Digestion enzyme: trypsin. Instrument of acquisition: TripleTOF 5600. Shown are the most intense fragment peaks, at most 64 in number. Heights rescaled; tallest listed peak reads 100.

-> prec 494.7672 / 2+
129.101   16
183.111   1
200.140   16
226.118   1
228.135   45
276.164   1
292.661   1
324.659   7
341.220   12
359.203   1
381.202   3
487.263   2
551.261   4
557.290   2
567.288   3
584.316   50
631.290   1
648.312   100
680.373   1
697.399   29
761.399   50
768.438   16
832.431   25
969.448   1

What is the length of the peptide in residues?
Peptide length = 8 residues.

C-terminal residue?
R, that is, arginine.

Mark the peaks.
y2 +TR (276.164), y4 +QM[Oxidation] (551.261), y5 +P (648.312), y5 2+ (324.659), y6 +L (761.399), y6 2+ (381.202), y7 +A (832.431), b2 +[Carbamidomethyl]-VA (228.135), b3 +L (341.220), y3-CH4SO (359.203), y4-CH4SO (487.263), y5-CH4SO (584.316), y5-NH3 (631.290), y5-CH4SO 2+ (292.661), y6-CH4SO (697.399), y7-CH4SO (768.438), a1 (129.101), a2 (200.140), int(PQ) (226.118)

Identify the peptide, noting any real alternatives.
[Carbamidomethyl]-VALPQM[Oxidation]TR [85%]

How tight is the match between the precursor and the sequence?
The calculated m/z is 494.7659, so the error is +2.7 ppm.